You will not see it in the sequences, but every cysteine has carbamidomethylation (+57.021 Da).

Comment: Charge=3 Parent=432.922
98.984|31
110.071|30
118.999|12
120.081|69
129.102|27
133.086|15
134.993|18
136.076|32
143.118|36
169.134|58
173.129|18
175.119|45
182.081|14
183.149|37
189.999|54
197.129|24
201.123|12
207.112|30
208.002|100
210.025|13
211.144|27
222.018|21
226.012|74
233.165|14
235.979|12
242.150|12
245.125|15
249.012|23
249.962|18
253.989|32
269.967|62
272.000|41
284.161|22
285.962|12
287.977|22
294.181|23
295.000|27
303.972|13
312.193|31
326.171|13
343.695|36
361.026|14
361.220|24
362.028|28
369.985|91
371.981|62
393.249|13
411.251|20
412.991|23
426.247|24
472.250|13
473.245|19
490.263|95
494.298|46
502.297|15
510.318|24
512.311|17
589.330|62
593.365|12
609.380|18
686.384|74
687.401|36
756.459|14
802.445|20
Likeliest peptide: PITVTVPVEVSR [99%]
Modifications: none; Elemental formula: C58H101N15O18; Calculated monoisotopic mass: 1295.7449 Da; Explained intensity: 29%; Bond coverage: 8 of 11; Protein's organism: Homo sapiens; Measured neutral mass: 1295.744 Da; Order taken from the database: P1-I2, V4-T5, V10-S11
Fragment matches:
98.984|31 = ?
110.071|30 = ?
118.999|12 = ?
120.081|69 = ?
129.102|27 = ?
133.086|15 = ?
134.993|18 = ?
136.076|32 = ?
143.118|36 = ?
169.134|58 = ?
173.129|18 = ?
175.119|45 = y1
182.081|14 = ?
183.149|37 = a2
189.999|54 = ?
197.129|24 = ?
201.123|12 = ?
207.112|30 = ?
208.002|100 = ?
210.025|13 = ?
211.144|27 = b2
222.018|21 = ?
226.012|74 = ?
233.165|14 = ?
235.979|12 = ?
242.150|12 = ?
245.125|15 = y2-17
249.012|23 = ?
249.962|18 = ?
253.989|32 = ?
269.967|62 = ?
272.000|41 = ?
284.161|22 = ?
285.962|12 = ?
287.977|22 = ?
294.181|23 = b3-18
295.000|27 = ?
303.972|13 = ?
312.193|31 = b3
326.171|13 = internal PVE
343.695|36 = y6^2
361.026|14 = ?
361.220|24 = y3
362.028|28 = ?
369.985|91 = ?
371.981|62 = ?
393.249|13 = b4-18
411.251|20 = ?
412.991|23 = ?
426.247|24 = ?
472.250|13 = y4-18
473.245|19 = ?
490.263|95 = y4
494.298|46 = b5-18
502.297|15 = ?
510.318|24 = ?
512.311|17 = b5
589.330|62 = y5
593.365|12 = b6-18
609.380|18 = ?
686.384|74 = y6
687.401|36 = ?
756.459|14 = ?
802.445|20 = ?

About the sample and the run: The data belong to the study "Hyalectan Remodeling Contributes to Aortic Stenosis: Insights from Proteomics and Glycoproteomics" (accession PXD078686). The sample was obtained from Homo sapiens. Human aortic valve leaflets from heart transplant donors (controls) and from patients with calcific aortic valve disease, the latter split into noncalcified and calcified regions, were profiled by extracellular matrix proteomics to study hyalectan remodelling. This dataset holds the guanidine hydrochloride (core matrisome) extracts. Experimental condition: material: aortic valve leaflet; extract: 4 M guanidine hydrochloride extract (core matrisome), deglycosylated. The proteins had been digested by trypsin. Instrument used: Q Exactive HF. Fragmentation used: HCD.